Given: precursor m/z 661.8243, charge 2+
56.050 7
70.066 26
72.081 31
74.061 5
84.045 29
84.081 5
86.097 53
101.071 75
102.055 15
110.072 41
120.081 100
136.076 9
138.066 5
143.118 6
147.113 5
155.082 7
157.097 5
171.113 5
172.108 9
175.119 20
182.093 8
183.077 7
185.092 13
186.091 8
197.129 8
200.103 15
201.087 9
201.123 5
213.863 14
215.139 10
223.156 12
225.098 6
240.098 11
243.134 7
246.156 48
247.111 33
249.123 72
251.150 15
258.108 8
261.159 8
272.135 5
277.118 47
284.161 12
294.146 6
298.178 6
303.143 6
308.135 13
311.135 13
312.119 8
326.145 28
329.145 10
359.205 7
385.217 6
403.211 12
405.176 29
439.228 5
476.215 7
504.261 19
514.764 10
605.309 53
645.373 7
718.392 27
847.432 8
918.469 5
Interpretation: FEQAEITTRPM
Assignment confidence: near certain
Chemical formula: C57H91N15O19S; Backbone bonds with an ion: 8 of 10; Species: Fructobacillus tropaeoli; Observed mass: 1321.634 Da; Order not shown by the fragments: F1-E2, P10-M11
Labelled peaks: 70.066 = imm. P, 74.061 = imm. T, 84.045 = imm. E-H2O, 86.097 = imm. L/I, 101.071 = imm. Q, 102.055 = imm. E, 120.081 = imm. F, 172.108 = int. QA-CO, 183.077 = int. AE-H2O, 197.129 = int. IT-H2O, 200.103 = int. QA, 201.087 = int. AE, 215.139 = int. IT, 240.098 = int. EQ-H2O, 243.134 = int. EI, 247.111 = y2, 249.123 = a2, 258.108 = int. EQ, 277.118 = b2, 311.135 = int. EQA-H2O, 329.145 = int. EQA, 359.205 = int. TTR, 403.211 = y3, 405.176 = b3, 476.215 = b4, 504.261 = y4, 514.764 = y9-H2O^2+, 605.309 = y5, 718.392 = y6, 847.432 = y7, 918.469 = y8

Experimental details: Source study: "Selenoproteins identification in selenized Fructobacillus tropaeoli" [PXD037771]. Source organism: Fructobacillus tropaeoli. Conditions of this sample: strain: CRL 2034; material: cell-free extract; medium: MRSf; time: 24 h growth; extract: size-exclusion chromatography selenium peak fraction, trypsin digest. The digest was prepared with trypsin. Fragmentation was carried out by HCD, with Q Exactive HF as the instrument.